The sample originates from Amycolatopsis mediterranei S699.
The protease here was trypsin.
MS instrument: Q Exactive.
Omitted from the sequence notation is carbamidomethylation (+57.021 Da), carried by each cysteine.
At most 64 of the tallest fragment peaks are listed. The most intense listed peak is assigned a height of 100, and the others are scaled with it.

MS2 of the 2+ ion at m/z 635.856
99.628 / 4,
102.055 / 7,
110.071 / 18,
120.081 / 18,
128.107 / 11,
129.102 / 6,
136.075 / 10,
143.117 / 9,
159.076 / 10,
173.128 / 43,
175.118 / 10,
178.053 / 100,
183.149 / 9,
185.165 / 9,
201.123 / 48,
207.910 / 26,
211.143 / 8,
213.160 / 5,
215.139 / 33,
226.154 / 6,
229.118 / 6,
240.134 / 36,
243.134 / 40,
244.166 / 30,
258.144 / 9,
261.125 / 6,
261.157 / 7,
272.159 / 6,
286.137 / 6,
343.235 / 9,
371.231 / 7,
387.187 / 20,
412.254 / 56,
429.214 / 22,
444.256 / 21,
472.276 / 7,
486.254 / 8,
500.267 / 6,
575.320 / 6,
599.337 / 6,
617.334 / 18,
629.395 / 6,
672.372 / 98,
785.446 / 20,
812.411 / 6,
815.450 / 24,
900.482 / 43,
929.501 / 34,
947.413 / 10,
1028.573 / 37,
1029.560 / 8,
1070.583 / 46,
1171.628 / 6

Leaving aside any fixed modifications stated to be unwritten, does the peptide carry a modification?
Nope.

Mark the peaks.
mz,ion
129.102,y1-H2O
136.075,Y immonium
159.076,internal TG
173.128,a2
183.149,internal IP-CO
201.123,b2
211.143,internal IP
226.154,y2-H2O
229.118,internal LD
240.134,b3-H2O
244.166,y2
258.144,b3
261.125,internal PY
272.159,internal TGL
286.137,internal GLD
343.235,a4
371.231,b4
387.187,internal TGLD
412.254,y4
429.214,internal PYPA
486.254,b5
575.320,y5
599.337,b6
672.372,y6
785.446,y7
900.482,y8
1070.583,y10
1171.628,y11

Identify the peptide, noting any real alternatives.
VTGLDIPYPAPK (secure, 99%)

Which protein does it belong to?
Pyruvate dehydrogenase E1 component subunit beta (RAM_38895, A0A9R0P4M4), residues 290 to 301.

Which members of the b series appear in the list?
b2, b3, b4, b5 and b6.

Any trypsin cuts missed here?
The peptide contains none.